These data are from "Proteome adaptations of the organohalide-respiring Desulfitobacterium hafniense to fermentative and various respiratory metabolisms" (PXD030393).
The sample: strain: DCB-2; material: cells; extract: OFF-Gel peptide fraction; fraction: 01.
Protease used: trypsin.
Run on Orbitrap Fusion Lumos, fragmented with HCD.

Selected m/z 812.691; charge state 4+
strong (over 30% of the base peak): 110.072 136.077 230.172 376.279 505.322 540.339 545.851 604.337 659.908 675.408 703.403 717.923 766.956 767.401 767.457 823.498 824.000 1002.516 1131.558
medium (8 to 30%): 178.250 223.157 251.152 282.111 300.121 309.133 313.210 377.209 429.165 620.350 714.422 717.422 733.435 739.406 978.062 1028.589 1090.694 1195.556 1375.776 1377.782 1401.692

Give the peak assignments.
376.279 -> y1; 505.322 -> y2; 620.350 -> y3; 733.435 -> y4; 1090.694 -> y5; 545.851 -> y5(2+); 659.908 -> y7(2+); 717.422 -> y8(2+); 766.956 -> y9(2+); 823.498 -> y10(2+); 377.209 -> b1; 604.337 -> b3; 767.401 -> b4; 1195.556 -> b8; 540.339 -> b3-64; 703.403 -> b4-64; 1002.516 -> b7-64; 1131.558 -> b8-64; 1401.692 -> b11-64; 739.406 -> a4; 223.157 -> int HL-28; 251.152 -> int HL; 282.111 -> int PSD-18; 300.121 -> int PSD; 309.133 -> int GNH; 429.165 -> int PSDE; 110.072 -> imm. H; 136.077 -> imm. Y; 230.172 -> whole tag; 717.923 -> y8(2+)+i; 767.457 -> y9(2+)+i; 824.000 -> y10(2+)+i

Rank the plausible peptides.
  (tmt)-M(ox)LNYPSDEVGNHLVDLDK(tmt)LDEK(tmt) (confidence 99%)

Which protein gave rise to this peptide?
Coenzyme F420:L-glutamate ligase-like domain-containing protein (Dhaf_4913, B8G0H1), residues 110 to 131.

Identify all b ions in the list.
b1, b3, b4 and b8.